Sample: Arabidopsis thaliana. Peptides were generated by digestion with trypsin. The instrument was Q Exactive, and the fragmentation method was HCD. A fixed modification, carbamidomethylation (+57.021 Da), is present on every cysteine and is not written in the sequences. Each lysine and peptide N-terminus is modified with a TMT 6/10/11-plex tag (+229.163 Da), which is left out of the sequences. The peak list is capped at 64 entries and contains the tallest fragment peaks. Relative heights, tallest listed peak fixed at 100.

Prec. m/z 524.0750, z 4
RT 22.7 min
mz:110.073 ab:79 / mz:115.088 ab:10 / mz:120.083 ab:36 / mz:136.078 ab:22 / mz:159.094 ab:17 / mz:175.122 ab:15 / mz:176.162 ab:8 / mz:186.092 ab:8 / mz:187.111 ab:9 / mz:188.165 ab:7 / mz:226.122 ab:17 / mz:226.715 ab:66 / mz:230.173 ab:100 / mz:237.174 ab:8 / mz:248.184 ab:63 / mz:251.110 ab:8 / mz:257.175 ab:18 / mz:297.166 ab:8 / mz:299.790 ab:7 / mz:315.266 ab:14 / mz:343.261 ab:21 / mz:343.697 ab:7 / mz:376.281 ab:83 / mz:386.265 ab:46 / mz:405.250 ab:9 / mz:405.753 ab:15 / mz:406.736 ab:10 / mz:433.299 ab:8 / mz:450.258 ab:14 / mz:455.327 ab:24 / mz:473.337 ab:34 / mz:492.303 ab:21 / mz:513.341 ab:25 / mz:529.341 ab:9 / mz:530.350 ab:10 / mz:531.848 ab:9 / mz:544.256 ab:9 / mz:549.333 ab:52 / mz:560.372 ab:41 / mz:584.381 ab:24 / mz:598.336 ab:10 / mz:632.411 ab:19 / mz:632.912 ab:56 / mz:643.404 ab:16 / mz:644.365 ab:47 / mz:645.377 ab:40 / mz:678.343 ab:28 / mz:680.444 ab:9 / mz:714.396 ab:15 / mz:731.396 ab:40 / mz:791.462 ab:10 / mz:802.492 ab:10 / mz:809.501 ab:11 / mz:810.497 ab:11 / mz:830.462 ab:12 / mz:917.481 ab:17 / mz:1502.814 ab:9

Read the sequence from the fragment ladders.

A neutral mass of 2092.271 Da follows from the precursor at m/z 524.0750 with charge 4+.

Beginning at water plus a proton (19.018), read the y ions from the C-terminus:
y1 376.281: +357.263 = K(+229.16)
y2 513.341: +137.060 = H
y3 584.381: +71.040 = A
y5 809.501: +225.120 = maybe P + Q; order not shown
Difference between MH+ and the last y ion: 1283.78 = a gap, not read here

b ions in order from the N-terminus, measured from a proton (1.007):
b1 343.261: +342.254 = L/I with the terminal +229.16
b2 529.341: +186.080 = W
b3 644.365: +115.024 = D
b4 731.396: +87.031 = S
b5 830.462: +99.066 = V

b 830.462 plus y 809.501 differs from the neutral mass plus two protons by 454.32 = maybe K(+229.16) + P; order not shown

These singly charged ions give only part of the sequence: LWDSV<454.32><225.120>AHK. L = Leu or Ile.

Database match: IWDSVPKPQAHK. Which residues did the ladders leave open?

The gap of 454.32 is PK(+229.16), calculated 454.311.
The gap of 225.120 is PQ, calculated 225.111.
Peptide mass: 2092.240 Da (calculated).

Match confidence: very high
Fragment annotation:
Imm-H 110.073
Imm-W 159.094
tag ion 230.173
y2++ 257.175
a1 315.266
b1 343.261
y1 376.281
y5++ 405.250
y2 513.341
b2 529.341
y3 584.381
y7++ 632.411
b3 644.365
b3 isotope 645.377
int. PKPQ 680.444
b4 731.396
y5 809.501
y5 isotope 810.497
b5 830.462